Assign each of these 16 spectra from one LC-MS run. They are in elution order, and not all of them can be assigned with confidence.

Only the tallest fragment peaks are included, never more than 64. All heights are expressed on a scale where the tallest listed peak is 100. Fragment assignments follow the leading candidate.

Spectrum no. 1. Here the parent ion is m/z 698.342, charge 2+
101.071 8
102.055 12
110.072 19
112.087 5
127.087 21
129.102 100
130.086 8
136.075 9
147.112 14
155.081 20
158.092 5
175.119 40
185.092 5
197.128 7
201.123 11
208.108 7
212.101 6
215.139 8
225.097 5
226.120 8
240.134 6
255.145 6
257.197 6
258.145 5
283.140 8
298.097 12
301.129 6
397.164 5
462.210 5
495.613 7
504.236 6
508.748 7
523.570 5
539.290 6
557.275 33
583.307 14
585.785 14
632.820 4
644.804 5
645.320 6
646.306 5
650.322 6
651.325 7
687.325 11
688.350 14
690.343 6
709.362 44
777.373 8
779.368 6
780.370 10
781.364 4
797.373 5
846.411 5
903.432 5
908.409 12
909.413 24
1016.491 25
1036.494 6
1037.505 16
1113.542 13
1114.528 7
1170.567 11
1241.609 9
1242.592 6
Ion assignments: 110.072 (Imm-H), 112.087 (Imm-R-NH3), 127.087 (a2), 155.081 (b2), 158.092 (y1-NH3), 175.119 (y1), 208.108 (b3-H2O), 226.120 (b3), 255.145 (y2-NH3), 283.140 (b4), 508.748 (y10++), 539.290 (y5), 557.275 (y11++), 585.785 (y12++), 687.325 (b8), 709.362 (y7), 1016.491 (y10), 1113.542 (y11), 1170.567 (y12), 1241.609 (y13)
Sequences that fit:
1. GPAGPP[Oxidation]GHP[Oxidation]GPP[Oxidation]GPR, favoured

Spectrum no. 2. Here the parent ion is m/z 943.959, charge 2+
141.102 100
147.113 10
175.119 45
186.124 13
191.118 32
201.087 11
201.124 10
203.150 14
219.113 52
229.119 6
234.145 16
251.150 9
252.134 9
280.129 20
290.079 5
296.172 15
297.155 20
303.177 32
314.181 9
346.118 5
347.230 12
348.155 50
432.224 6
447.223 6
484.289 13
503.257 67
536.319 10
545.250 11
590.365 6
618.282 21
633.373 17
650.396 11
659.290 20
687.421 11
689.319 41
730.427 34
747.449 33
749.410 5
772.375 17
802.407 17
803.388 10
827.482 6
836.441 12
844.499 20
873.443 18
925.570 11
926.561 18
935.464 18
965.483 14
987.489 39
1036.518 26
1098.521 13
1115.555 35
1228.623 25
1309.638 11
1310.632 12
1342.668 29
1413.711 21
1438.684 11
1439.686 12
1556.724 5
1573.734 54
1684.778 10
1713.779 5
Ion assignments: 175.119 (y1), 186.124 (b1), 201.087 (AE internal), 296.172 (b2-H2O), 297.155 (b2-NH3), 303.177 (y2), 314.181 (b2), 346.118 (C[Carbamidomethyl]AN internal), 432.224 (y3), 503.257 (y4), 545.250 (b4), 618.282 (y5), 659.290 (b5), 689.319 (y6), 772.375 (b6), 802.407 (y7), 873.443 (y8), 987.489 (y9), 1098.521 (y10-NH3), 1115.555 (y10), 1228.623 (y11), 1342.668 (y12), 1413.711 (y13), 1438.684 (b13-NH3), 1439.686 (b13-NH3 isotope), 1556.724 (y14-NH3), 1573.734 (y14), 1684.778 (y15-NH3)
Sequences that fit:
1. [Carbamidomethyl]-KQC[Carbamidomethyl]ANLQNAIADAEQR, probable
Mods: carbamidomethylation on the N-terminus and carbamidomethylation on C3
Protein match: Keratin, type II cytoskeletal 5 (KRT5, P13647)

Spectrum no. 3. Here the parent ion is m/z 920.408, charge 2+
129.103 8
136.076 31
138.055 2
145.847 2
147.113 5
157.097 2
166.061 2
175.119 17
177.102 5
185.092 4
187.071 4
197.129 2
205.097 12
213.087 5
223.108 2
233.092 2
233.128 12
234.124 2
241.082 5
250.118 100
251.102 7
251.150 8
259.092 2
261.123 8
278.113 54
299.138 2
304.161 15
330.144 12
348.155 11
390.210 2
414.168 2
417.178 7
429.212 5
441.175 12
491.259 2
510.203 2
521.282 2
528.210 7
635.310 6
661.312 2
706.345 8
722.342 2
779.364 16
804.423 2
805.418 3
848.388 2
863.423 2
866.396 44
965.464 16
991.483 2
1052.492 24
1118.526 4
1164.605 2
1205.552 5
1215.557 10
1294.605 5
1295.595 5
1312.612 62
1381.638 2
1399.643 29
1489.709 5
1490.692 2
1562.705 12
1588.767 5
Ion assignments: 136.076 (Imm-Y), 157.097 (SP-CO internal), 175.119 (y1), 185.092 (SP internal), 223.108 (YS-CO internal), 233.092 (YS-H2O internal), 233.128 (PY-CO internal), 250.118 (a2), 251.102 (YS internal), 261.123 (PY internal), 278.113 (b2), 330.144 (YSP-H2O internal), 348.155 (YSP internal), 390.210 (y4), 414.168 (YYS internal), 441.175 (b3), 491.259 (y5), 510.203 (b4-H2O), 528.210 (b4), 635.310 (y7), 722.342 (y8), 779.364 (y9), 848.388 (y10-H2O), 866.396 (y10), 965.464 (y11), 1052.492 (y12), 1215.557 (y13), 1294.605 (y14-H2O), 1295.595 (y14-NH3), 1312.612 (y14), 1381.638 (y15-H2O), 1399.643 (y15), 1562.705 (y16)
Sequences that fit:
1. [Carbamidomethyl]-GYYSPYSVSGSGSTAGSR, favoured

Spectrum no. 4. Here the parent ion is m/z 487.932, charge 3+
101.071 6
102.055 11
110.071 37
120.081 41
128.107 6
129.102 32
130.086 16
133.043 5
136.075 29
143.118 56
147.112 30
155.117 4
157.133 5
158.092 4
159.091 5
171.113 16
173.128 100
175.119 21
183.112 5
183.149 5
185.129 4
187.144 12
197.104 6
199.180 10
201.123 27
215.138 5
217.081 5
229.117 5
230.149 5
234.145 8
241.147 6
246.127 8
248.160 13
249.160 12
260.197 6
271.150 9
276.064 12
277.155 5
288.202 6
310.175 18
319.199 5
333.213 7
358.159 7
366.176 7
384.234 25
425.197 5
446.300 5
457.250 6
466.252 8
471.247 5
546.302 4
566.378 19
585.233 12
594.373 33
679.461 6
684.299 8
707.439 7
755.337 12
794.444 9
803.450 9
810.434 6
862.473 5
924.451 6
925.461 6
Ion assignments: 129.102 (y1-H2O), 130.086 (y1-NH3), 133.043 (Imm-C(cam)), 136.075 (Imm-Y), 147.112 (y1), 241.147 (b4++), 271.150 (b2), 310.175 (y2), 384.234 (b3), 425.197 (y3), 566.378 (a5), 585.233 (y4), 594.373 (b5), 684.299 (y5), 755.337 (y6)
Sequences that fit:
1. [Carbamidomethyl]-GRLPLLAVC[Carbamidomethyl]DYK, favoured

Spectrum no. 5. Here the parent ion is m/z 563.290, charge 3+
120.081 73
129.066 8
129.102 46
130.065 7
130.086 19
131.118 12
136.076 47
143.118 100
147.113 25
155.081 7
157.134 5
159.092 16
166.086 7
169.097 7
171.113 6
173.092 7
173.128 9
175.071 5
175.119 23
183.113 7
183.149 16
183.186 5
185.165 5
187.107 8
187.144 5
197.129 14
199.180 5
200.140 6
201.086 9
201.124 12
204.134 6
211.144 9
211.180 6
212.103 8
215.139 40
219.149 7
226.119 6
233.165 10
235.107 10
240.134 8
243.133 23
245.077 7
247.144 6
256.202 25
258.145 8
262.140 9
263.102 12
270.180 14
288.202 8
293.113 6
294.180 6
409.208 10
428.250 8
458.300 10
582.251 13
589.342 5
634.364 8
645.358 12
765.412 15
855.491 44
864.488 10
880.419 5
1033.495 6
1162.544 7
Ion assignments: 129.102 (y1-H2O), 130.086 (y1-NH3), 143.118 (a1), 147.113 (y1), 159.092 (Imm-W), 171.113 (b1), 256.202 (a2), 258.145 (y2-NH3), 589.342 (y4), 1033.495 (y8), 1162.544 (y9)
Sequences that fit:
1. [Carbamidomethyl]-IIEIEDEAEKWQK, uncertain

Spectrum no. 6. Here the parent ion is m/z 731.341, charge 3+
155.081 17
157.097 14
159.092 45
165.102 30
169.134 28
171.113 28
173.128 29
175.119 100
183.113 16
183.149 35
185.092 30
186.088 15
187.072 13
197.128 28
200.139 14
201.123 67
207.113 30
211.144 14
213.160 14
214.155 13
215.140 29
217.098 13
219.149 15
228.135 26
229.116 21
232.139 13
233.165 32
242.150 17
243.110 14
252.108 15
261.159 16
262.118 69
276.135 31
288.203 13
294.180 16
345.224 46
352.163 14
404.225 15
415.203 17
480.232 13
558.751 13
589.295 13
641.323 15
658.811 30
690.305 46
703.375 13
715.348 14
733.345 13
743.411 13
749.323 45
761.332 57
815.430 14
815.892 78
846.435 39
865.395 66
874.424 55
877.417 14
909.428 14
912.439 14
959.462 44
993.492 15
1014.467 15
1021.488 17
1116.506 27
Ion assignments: 159.092 (Imm-W), 175.119 (y1), 262.118 (b2), 276.135 (FGA internal), 558.751 (y10++), 658.811 (y12++), 715.348 (y13++), 815.892 (y16++), 865.395 (y8), 1014.467 (y19-NH3++), 1116.506 (y10)
Sequences that fit:
1. FNNWGGSLSLGH[Carbamidomethyl]PFGATGC[Carbamidomethyl]R, uncertain

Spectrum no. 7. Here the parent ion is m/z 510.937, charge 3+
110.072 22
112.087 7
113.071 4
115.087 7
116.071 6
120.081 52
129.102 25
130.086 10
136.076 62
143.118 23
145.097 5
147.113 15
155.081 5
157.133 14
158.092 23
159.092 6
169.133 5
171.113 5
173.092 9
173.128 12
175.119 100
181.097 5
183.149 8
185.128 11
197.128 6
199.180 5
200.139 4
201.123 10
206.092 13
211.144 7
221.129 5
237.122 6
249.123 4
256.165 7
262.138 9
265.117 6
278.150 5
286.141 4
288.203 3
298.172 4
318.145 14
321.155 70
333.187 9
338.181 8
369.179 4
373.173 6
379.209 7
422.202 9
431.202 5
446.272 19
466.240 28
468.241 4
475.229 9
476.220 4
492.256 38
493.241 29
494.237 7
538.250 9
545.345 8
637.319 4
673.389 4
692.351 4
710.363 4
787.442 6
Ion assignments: 110.072 (Imm-H), 120.081 (Imm-F), 129.102 (y1-H2O), 130.086 (y1-NH3), 143.118 (a1), 147.113 (y1), 171.113 (b1), 262.138 (y2), 373.173 (y3-H2O), 379.209 (b3), 538.250 (y4), 637.319 (y5), 692.351 (b6-H2O), 710.363 (b6)
Sequences that fit:
1. [Carbamidomethyl]-LAHPFSLAVFEDK, uncertain
2. LAH[Carbamidomethyl]PFSLAVFEDK, outside chance
The fragments leave the site open.

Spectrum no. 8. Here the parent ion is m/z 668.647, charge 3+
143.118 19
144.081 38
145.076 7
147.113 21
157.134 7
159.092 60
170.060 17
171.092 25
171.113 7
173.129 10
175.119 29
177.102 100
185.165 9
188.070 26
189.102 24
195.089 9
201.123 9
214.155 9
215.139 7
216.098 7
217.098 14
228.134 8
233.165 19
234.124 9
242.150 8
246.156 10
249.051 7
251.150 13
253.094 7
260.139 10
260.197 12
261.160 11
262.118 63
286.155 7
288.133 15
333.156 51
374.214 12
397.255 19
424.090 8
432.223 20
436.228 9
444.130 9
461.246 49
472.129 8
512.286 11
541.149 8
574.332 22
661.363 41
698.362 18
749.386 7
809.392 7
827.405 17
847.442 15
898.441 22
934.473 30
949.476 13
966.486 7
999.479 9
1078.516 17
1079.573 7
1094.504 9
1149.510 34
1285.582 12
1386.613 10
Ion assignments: 147.113 (y1), 159.092 (Imm-W), 177.102 (a1), 228.134 (GAV internal), 234.124 (a2), 260.197 (y2), 262.118 (b2), 333.156 (b3), 397.255 (y3), 432.223 (b4), 512.286 (y4), 698.362 (y5), 809.392 (y6-H2O), 827.405 (y6), 898.441 (y7), 999.479 (y8), 1285.582 (y11)
Sequences that fit:
1. [Carbamidomethyl]-FGAVWTGDNTAEWDHLK, favoured

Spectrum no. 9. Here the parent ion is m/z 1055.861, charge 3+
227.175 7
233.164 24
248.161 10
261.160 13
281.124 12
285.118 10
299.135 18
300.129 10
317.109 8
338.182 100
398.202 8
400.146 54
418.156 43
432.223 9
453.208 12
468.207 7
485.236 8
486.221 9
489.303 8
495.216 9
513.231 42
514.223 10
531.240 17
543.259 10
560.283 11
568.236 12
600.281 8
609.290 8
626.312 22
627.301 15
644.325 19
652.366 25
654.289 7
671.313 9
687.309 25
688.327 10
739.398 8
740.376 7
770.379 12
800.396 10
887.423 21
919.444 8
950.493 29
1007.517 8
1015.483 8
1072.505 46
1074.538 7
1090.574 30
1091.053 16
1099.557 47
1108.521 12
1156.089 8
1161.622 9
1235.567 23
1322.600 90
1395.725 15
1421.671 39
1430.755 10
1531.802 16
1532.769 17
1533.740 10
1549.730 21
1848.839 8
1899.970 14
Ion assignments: 338.182 (y2), 453.208 (y3), 1007.517 (b16++), 1532.769 (y13)
Sequences that fit:
1. LYSDRHYDLNQLLEPRSITADPLDYR at M+2, uncertain
2. LYSDRHYDLNQ[Deamidated]LLEPRSITADPLDYR at M+1, outside chance
3. LYSDRHYDLN[Deamidated]QLLEPRSITADPLDYR at M+1, outside chance
Deamidation and a 13C precursor both add about 1 Da.

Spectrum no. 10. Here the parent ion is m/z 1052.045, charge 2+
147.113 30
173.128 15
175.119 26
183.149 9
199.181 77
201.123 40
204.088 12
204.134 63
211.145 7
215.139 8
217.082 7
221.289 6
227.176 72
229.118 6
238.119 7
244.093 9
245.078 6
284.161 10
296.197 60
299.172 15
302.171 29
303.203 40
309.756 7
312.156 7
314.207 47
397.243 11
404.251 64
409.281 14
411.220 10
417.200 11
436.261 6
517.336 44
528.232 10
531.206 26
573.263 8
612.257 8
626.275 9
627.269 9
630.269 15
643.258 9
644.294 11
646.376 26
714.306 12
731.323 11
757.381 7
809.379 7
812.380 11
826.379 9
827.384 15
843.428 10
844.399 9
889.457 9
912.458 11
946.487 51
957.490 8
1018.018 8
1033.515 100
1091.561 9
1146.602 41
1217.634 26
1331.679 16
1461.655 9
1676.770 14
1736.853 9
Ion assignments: nothing assigned
Sequences that fit: no peptide assigned

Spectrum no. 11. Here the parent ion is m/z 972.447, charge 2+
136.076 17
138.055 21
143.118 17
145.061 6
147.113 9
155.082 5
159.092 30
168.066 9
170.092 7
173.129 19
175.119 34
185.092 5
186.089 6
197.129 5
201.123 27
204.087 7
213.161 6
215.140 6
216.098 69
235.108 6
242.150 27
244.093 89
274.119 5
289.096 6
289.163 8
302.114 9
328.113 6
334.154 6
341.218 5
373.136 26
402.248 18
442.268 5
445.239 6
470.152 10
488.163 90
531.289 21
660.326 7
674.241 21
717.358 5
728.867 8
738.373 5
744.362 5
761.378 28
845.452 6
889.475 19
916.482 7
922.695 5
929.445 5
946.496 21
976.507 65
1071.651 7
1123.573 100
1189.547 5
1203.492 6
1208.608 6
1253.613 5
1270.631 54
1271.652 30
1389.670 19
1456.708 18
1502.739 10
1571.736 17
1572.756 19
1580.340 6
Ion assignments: 145.061 (a1), 159.092 (Imm-W), 175.119 (y1), 216.098 (a2), 235.108 (FS internal), 244.093 (b2), 274.119 (DW-CO internal), 289.163 (y2), 302.114 (DW internal), 334.154 (WF internal), 373.136 (b3), 402.248 (y3), 445.239 (y7++), 470.152 (b4-H2O), 488.163 (b4), 531.289 (y4), 660.326 (y5), 674.241 (b5), 728.867 (y11++), 761.378 (y6), 889.475 (y7), 976.507 (y8), 1123.573 (y9), 1253.613 (y10-NH3), 1270.631 (y10), 1456.708 (y11), 1571.736 (y12)
Sequences that fit:
1. [Carbamidomethyl]-DAEDWFFSKTEELNR, favoured

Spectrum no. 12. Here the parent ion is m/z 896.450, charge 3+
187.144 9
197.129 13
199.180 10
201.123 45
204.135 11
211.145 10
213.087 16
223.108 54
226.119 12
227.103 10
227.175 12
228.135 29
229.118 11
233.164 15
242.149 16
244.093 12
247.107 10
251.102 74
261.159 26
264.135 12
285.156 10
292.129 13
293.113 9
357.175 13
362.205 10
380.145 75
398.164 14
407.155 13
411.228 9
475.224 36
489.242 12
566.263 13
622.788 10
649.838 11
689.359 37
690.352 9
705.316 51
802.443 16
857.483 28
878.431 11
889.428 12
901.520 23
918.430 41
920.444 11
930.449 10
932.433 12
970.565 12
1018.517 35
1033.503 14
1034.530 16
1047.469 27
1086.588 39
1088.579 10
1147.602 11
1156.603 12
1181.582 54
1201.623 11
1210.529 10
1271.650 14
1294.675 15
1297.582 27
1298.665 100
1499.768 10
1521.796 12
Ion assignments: 705.316 (y6), 889.428 (parent-H2O+++), 918.430 (y8), 920.444 (b7), 1033.503 (b8), 1047.469 (y9), 1210.529 (y10), 1297.582 (y11)
Sequences that fit:
1. ELQKEYEILLQSYENVSNEAER at M+3, probable
Mods: none
Protein match: Golgin subfamily B member 1 (GOLGB1, Q14789)

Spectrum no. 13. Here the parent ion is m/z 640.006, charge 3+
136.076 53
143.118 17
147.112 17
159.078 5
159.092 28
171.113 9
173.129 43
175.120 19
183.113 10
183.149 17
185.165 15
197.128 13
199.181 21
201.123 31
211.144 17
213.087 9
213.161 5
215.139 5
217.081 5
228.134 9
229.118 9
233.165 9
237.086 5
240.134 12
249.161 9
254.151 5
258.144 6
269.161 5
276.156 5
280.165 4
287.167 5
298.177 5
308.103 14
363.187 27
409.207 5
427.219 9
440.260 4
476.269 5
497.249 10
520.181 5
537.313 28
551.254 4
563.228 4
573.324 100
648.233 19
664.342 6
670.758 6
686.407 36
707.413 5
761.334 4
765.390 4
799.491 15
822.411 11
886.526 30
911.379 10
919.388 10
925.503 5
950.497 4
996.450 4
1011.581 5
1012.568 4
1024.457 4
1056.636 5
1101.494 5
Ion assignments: 147.112 (y1), 258.144 (y2-H2O), 276.156 (y2), 280.165 (PLS-H2O internal), 287.167 (y5++), 298.177 (PLS internal), 308.103 (b2), 363.187 (y3), 427.219 (PLSE internal), 476.269 (y4), 497.249 (RPDQ internal), 520.181 (b4), 551.254 (b10-H2O++), 573.324 (y5), 648.233 (b5), 664.342 (b12-H2O++), 686.407 (y6), 761.334 (b6), 799.491 (y7), 886.526 (y8), 919.388 (b8), 1056.636 (y10), 1101.494 (b10-H2O)
Sequences that fit:
1. C[Trioxidation]RPDQLTGLSLLPLSEK, probable
Mods: trioxidation on C1
Protein match: Plectin (PLEC, Q15149)

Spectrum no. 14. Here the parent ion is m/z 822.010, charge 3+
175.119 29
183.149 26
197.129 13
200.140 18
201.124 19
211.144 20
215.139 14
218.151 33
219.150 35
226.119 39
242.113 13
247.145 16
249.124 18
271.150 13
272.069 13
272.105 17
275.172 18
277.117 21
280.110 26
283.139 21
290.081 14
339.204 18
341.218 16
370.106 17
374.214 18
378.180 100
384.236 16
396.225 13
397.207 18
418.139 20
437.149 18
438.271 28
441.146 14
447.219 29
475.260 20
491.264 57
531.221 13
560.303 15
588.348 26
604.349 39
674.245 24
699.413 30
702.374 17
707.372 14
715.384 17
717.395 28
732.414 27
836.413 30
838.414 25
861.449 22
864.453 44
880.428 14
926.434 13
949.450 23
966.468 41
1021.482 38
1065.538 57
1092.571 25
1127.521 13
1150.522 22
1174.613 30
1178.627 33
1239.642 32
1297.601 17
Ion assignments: 200.140 (y2-H2O), 201.124 (y2-NH3), 218.151 (y2), 272.105 (b2), 280.110 (b5++), 378.180 (y3), 418.139 (C[Carbamidomethyl]EQ internal), 437.149 (C[Carbamidomethyl]FE internal), 491.264 (y4), 531.221 (C[Carbamidomethyl]EQL internal), 604.349 (y5), 674.245 (b6), 715.384 (y6-NH3), 732.414 (y6), 861.449 (y7), 1021.482 (y8), 1150.522 (y9), 1297.601 (y10)
Sequences that fit:
1. C[Pyro-carbamidomethyl]KESADFWC[Carbamidomethyl]FEC[Carbamidomethyl]EQLLC[Carbamidomethyl]AK, favoured

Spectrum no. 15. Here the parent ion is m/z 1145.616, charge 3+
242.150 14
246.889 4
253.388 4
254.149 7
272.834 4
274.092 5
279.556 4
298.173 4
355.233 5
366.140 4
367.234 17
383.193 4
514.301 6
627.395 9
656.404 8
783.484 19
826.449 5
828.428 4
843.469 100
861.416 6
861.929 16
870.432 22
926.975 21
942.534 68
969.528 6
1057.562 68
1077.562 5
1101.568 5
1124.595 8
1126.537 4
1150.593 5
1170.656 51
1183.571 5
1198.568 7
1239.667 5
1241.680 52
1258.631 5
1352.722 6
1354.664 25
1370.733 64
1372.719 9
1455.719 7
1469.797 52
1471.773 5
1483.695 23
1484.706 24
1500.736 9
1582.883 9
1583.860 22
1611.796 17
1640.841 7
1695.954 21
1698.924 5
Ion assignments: 242.150 (QL internal), 254.149 (b2), 355.233 (QLL internal), 367.234 (b3), 383.193 (DVPA internal), 514.301 (b4), 627.395 (b5), 783.484 (b6), 826.449 (y9-NH3), 843.469 (y9), 861.416 (b14-H2O++), 861.929 (b14-NH3++), 870.432 (b14++), 926.975 (b15++), 942.534 (y10), 1057.562 (y11), 1124.595 (b9), 1170.656 (y12), 1241.680 (y13), 1352.722 (y14-H2O), 1354.664 (b11), 1370.733 (y14), 1469.797 (y15), 1483.695 (b12), 1484.706 (b12 isotope), 1582.883 (y16), 1611.796 (b13), 1695.954 (y17)
Sequences that fit:
1. [Carbamidomethyl]-VPLFIRPEDDDEKQLLVEAIDVPAGTATLGR, favoured

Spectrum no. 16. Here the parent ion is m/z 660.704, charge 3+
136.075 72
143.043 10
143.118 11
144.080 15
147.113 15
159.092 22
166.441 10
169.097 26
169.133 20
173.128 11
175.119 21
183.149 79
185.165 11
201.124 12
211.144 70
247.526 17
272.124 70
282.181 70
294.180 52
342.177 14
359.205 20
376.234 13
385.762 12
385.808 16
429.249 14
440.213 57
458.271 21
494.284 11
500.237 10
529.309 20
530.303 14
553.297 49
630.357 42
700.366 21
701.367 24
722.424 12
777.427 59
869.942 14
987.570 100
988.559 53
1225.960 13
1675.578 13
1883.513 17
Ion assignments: 169.097 (PA internal), 175.119 (y1), 183.149 (PL-CO internal), 211.144 (PL internal), 272.124 (b2), 282.181 (PAL internal), 294.180 (PPV internal), 342.177 (y3-NH3), 359.205 (y3), 429.249 (PALF internal), 440.213 (b4), 458.271 (y4), 494.284 (y9++), 529.309 (y5), 553.297 (b5), 630.357 (y6), 700.366 (b6), 777.427 (y7), 987.570 (y9)
Sequences that fit:
1. [Carbamidomethyl]-VDPALFPPVPLFTAVPSR, favoured

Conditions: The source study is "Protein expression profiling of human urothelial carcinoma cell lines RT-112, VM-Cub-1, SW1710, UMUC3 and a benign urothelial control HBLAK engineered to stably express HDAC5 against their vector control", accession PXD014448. Organism: Homo sapiens. The study examines how stable lentiviral overexpression of HDAC5 changes the proteome of four urothelial carcinoma cell lines (RT112, VM-Cub-1, SW1710, UM-UC-3), each compared with its vector-only control. A benign immortalized urothelial cell line (HBLAK) with vector only was included as a non-cancerous reference. Cells lysed in urea/thiourea/CHAPS buffer, proteins stacked in acrylamide gel, in-gel trypsin digestion; label-free LC-MS on Ultimate 3000 RSLC with 2 h gradient and Q Exactive Plus, data-dependent top10; MaxQuant LFQ. Sample conditions: strain: HBLAK; material: cultured cells; genotype: empty vector control; health: benign urothelial; medium: CnT-Prime epithelial culture medium. The digest was prepared with trypsin. The fragmentation method was HCD.